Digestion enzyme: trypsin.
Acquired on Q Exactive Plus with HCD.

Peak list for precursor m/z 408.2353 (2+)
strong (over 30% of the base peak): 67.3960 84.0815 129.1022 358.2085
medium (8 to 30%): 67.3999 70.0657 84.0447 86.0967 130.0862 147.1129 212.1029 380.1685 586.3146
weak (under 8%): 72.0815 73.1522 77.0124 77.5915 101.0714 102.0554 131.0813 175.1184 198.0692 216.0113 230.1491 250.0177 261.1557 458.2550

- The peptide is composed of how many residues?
  Its length is 7 residues.

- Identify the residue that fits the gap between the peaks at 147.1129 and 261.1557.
  A gap of 114.0428 fits asparagine (N), residue mass 114.0429.

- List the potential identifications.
  - TKLDPNK: 0.99

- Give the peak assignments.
  70.0657 imm P | 84.0815 imm K-NH3 | 86.0967 imm L/I | 129.1022 y1-H2O | 130.0862 y1-NH3 | 147.1129 y1 | 230.1491 b2 | 261.1557 y2 | 358.2085 y3 | 458.2550 b4 | 586.3146 y5